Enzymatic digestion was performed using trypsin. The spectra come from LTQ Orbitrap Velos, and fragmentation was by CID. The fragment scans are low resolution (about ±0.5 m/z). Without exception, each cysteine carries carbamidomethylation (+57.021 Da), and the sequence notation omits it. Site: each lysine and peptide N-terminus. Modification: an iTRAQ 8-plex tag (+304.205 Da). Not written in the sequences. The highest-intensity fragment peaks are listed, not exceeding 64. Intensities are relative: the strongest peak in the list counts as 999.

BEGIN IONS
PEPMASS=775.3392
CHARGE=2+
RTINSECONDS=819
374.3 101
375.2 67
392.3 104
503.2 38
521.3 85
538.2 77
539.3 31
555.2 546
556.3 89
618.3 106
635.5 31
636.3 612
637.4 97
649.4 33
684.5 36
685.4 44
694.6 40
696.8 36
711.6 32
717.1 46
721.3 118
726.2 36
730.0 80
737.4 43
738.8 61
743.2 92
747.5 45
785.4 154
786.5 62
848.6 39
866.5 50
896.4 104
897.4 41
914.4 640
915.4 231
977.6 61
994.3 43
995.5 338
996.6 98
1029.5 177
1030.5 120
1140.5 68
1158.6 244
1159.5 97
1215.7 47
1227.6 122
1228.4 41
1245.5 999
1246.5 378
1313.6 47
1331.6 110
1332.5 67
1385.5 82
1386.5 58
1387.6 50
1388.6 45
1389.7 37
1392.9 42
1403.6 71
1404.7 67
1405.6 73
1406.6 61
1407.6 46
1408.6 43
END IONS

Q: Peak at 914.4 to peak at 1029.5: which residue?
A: The residue mass of aspartate (D) is 115.0, which matches the gap of 115.1.

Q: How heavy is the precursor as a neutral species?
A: By the relation M = (m/z − 1.00728) × 2, M is 1548.664 Da.

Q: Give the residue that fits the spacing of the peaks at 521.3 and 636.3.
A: The two peaks differ by 115.0; this matches aspartate (D), residue mass 115.0.

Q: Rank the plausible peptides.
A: {"SEDETEYGCR": "99%"}

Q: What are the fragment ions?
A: 392.3 = y3+ or b1+, 503.2 = b2-H2O+, 521.3 = b2+, 538.2 = y4-NH3+, 539.3 = y4-NH3+ isotope, 555.2 = y4+, 556.3 = y4+ isotope, 618.3 = b3-H2O+, 636.3 = b3+, 637.4 = b3+ isotope, 684.5 = y5+, 737.4 = a4+, 747.5 = b4-H2O+, 785.4 = y6+, 786.5 = y6+ isotope, 866.5 = b5+, 896.4 = y7-H2O+, 914.4 = y7+, 915.4 = y7+ isotope, 977.6 = b6-H2O+, 995.5 = b6+, 996.6 = b6+ isotope, 1029.5 = y8+, 1030.5 = y8+ isotope, 1158.6 = b7+ or y9+, 1215.7 = b8+

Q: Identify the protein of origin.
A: Ceramide transfer protein (Cert1, D4ACN6, Rattus norvegicus), residues 184 to 193.

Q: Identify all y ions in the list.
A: y4, y5, y6, y7 and y8.